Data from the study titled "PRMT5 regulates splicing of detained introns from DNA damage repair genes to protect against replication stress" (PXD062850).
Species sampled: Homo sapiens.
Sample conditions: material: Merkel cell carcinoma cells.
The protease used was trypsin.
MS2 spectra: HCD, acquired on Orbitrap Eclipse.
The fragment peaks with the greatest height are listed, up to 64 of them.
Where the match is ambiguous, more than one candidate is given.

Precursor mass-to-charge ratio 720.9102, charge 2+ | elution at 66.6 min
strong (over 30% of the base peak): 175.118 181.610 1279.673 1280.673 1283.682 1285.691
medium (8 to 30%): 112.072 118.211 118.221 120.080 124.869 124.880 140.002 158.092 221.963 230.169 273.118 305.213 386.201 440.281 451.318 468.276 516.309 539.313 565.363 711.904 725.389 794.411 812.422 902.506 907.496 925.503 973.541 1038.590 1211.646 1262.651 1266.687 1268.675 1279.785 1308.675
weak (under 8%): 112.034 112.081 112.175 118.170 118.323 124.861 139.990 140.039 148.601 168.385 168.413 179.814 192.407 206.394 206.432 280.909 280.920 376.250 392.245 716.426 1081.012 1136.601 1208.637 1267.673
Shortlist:
* (+304.21)-YAWSILLDR: 0.99
Formula: C62[13C]7H106N14[15N]2O17 | Theoretical neutral mass: 1439.8097 Da | Mass error: -2.7 ppm | Matched intensity: 29% | Bond coverage: 7 of 8 | Protein: Dipeptidyl peptidase 8 (DPP8, Q6V1X1) | Order taken from the database: L7-D8
Assignments:
ion	m/z
y1-NH3	158.092
y1	175.118
y2-NH3	273.118
whole tag	305.213
y3-NH3	386.201
a1	440.281
b1	468.276
y4	516.309
b2	539.313
precursor-H2O 2+	711.904
y6	716.426
b3	725.389
b4-H2O	794.411
b4	812.422
y7	902.506
b5-H2O	907.496
b5	925.503
y8	973.541
b6	1038.590